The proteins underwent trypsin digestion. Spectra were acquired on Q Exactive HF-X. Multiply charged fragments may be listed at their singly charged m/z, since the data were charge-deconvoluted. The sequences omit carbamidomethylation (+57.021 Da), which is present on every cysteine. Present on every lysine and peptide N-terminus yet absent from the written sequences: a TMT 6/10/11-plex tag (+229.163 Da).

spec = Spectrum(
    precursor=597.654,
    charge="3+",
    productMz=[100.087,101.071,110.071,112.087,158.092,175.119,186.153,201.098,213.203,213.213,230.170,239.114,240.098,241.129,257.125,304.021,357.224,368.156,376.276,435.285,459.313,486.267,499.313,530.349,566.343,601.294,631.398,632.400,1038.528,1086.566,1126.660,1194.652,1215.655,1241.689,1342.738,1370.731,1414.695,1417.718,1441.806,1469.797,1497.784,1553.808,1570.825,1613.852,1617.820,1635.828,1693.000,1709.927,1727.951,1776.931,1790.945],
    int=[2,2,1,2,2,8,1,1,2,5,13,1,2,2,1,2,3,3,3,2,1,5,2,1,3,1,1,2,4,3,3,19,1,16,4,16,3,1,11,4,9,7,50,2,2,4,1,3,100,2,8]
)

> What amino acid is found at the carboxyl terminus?
Arginine (R).

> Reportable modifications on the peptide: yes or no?
Yes, report oxidation on M10.

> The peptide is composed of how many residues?
It has 11 residues.

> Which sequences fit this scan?
PANKQEDEVM[Oxidation]R, probability 99%

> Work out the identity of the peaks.
Imm-Q 101.07
Imm-R-17 112.09
y1-17 158.09
y1 175.12
intact tag 230.17
y3-64 357.22
b4^2+ 435.29
y4-64 486.27
b5^2+ 499.31
y5-64 601.29
b6 1126.66
y8-64 1215.66
b7 1241.69
a8 1342.74
b8 1370.73
a9 1441.81
b9 1469.80
precursor 1790.95

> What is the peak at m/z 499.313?
m/z 499.313 is b5^2+: the first 5 residues (PANKQ), charge 2+.

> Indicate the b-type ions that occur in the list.
b4, b5, b6, b7, b8 and b9.